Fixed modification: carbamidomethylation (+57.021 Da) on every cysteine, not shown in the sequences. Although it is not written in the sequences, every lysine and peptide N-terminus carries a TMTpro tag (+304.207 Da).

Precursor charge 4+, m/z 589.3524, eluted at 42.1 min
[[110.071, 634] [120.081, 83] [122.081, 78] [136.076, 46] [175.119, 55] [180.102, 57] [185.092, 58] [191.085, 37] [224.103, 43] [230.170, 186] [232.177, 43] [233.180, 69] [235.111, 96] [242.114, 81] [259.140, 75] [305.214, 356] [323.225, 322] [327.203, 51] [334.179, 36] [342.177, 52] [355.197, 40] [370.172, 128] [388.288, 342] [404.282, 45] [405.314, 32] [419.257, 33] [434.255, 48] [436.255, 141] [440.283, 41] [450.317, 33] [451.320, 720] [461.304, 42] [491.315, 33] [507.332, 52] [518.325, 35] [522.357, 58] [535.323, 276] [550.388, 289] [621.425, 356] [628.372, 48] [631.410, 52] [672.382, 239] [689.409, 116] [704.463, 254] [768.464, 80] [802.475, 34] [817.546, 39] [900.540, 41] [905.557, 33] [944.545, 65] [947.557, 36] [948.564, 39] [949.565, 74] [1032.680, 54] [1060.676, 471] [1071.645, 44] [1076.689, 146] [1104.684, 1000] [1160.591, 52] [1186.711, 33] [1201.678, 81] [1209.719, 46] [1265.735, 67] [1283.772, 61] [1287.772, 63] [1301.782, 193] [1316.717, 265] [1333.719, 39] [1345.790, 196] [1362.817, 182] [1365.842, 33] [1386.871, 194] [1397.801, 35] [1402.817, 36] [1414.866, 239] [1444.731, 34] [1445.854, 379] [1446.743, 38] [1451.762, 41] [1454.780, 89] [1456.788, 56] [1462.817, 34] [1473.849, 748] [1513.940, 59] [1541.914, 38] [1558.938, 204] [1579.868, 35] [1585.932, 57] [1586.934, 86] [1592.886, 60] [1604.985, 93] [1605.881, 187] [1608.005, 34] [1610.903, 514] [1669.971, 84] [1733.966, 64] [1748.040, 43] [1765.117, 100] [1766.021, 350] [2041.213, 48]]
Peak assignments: y1 451.320, y2 550.388, y3 621.425, y4 768.464, b1 436.255, b2 535.323, b3 672.382, b4 1104.684, b7 1345.790, b8 1473.849, b9 1586.934, b10 1733.966, y4-CH4SO 704.463, y5-CH4SO 817.546, y9-CH4SO 1186.711, b10-CH4SO 1669.971, a2 507.332, a4 1076.689, a8 1445.854, a9 1558.938, int PSG-H2O 224.103, int PSG 242.114, int PSGQ 370.172, immonium H 110.071, intact tag 305.214
Possible sequences:
#1 MVHKPSGQIM[Oxidation]AVK [secure]
Formula: C86[13C]21H183N21[15N]6O26S2 | Theoretical neutral mass: 2353.3796 Da | Precursor error: +0.4 ppm | Bond coverage: 10 of 12 | From protein: mitogen-activated protein kinase kinase (Map2k4, A0ABK0L269) | Position in protein: 155-167 | Precursor neutral mass: 2353.380 Da

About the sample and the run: Sample origin: Rattus norvegicus. Conditions of this sample: material: hippocampus; time: young adult (8 weeks old at start); tmt mix: ethanol gavage and water gavage rats; fraction: 22. Enzymatic digestion was performed using trypsin. Which instrument? Q Exactive HF.